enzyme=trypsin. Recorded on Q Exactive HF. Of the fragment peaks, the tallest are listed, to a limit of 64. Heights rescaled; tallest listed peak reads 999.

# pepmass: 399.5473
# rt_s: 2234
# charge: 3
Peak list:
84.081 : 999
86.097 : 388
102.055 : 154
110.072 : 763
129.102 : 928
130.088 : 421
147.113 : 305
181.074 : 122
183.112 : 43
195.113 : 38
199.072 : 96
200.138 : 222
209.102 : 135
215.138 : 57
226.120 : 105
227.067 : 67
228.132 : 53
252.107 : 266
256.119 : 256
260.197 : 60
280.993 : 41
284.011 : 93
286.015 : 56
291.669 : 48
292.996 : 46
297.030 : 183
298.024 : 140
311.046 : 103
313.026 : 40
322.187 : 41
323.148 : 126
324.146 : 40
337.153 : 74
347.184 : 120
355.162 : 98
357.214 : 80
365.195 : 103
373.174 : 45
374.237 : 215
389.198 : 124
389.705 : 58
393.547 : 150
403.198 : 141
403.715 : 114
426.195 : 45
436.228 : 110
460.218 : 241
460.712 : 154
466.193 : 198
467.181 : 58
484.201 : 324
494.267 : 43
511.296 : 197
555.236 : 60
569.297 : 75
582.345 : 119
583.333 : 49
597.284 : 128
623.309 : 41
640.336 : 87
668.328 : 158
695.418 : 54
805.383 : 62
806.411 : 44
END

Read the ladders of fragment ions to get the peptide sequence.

Precursor (3+) at m/z 399.5473: neutral mass 1195.620 Da.

y ladder, read from the C-terminal end, beginning with water plus a proton (19.018):
y1 147.113: +128.095 = K
y2 260.197: +113.084 = L/I
y3 374.237: +114.040 = N
y4 511.296: +137.059 = H
y5 582.345: +71.049 = A
y6 695.418: +113.073 = L/I
The last y ion falls 501.21 short of MH+, which corresponds to a gap that this step does not resolve

That gives (501.21 Da)LAHNLK; these steps do not settle the rest. Any L could be I.

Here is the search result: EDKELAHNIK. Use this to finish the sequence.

501.21 Da is EDKE, whose residues add up to 501.207.
The whole peptide comes to 1195.620 Da, against 1195.620 measured.

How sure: 99%
Explained peaks: 84.081 (Imm-K-NH3), 86.097 (Imm-L/I), 102.055 (a1), 110.072 (Imm-H), 129.102 (y1-H2O), 130.088 (y1-NH3), 147.113 (y1), 200.138 (int(NI-CO)), 209.102 (int(AH)), 227.067 (b2-H2O), 228.132 (int(NI)), 252.107 (int(HN)), 260.197 (y2), 291.669 (y5²⁺), 322.187 (int(LAH)), 323.148 (int(AHN)), 355.162 (b3-H2O), 357.214 (y3-NH3), 365.195 (int(HNI)), 373.174 (b3), 374.237 (y3), 393.547 (precursor-H2O³⁺), 403.198 (b7-H2O²⁺), 436.228 (int(LAHN)), 460.218 (b8-H2O²⁺), 460.712 (b8-NH3²⁺), 484.201 (b4-H2O), 494.267 (y4-NH3), 511.296 (y4), 582.345 (y5), 597.284 (b5-H2O), 668.328 (b6-H2O), 695.418 (y6), 805.383 (b7-H2O)